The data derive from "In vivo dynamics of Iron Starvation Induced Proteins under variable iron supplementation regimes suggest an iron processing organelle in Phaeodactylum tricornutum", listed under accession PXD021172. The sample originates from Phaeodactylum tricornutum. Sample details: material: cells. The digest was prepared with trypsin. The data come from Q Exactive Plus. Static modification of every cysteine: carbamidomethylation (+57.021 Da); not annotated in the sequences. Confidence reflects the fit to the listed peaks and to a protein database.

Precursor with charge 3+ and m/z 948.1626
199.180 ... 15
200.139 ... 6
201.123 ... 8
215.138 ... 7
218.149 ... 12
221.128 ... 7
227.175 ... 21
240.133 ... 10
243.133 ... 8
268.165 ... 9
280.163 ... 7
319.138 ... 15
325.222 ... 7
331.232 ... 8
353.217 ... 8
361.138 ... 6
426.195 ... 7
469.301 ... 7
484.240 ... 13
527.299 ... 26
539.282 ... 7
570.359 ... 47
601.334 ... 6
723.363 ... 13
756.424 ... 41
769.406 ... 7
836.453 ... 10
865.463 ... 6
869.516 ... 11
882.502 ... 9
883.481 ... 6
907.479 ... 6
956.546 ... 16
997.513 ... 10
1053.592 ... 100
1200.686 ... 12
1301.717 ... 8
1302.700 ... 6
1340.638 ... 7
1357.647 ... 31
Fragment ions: 1053.592 (y11), 570.359 (y6), 756.424 (y8), 1357.647 (b13), 527.299 (y11^2+), 227.175 (b2), 956.546 (y10), 199.180 (a2), 484.240 (int PSLGE), 218.149 (y2), 869.516 (y9), 240.133 (int PAA), 997.513 (b9), 882.502 (b8), 201.123 (y2-NH3), 243.133 (int LE), 1301.717 (y13), 331.232 (y3), 353.217 (int PAAI), 769.406 (b7), 469.301 (b4), 215.138 (int LE-CO), 865.463 (b8-NH3), 361.138 (int DSTG), 200.139 (y2-H2O)
Peptide: LLLEENGIDSTGDLATFPSLGEPAAIAK
Reliability: 99%
Precursor error: +0.4 ppm | Explained intensity: 78% | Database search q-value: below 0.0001 | From protein: Uncharacterized protein (PHATR_46878, B5Y426) | Measured neutral mass: 2841.466 Da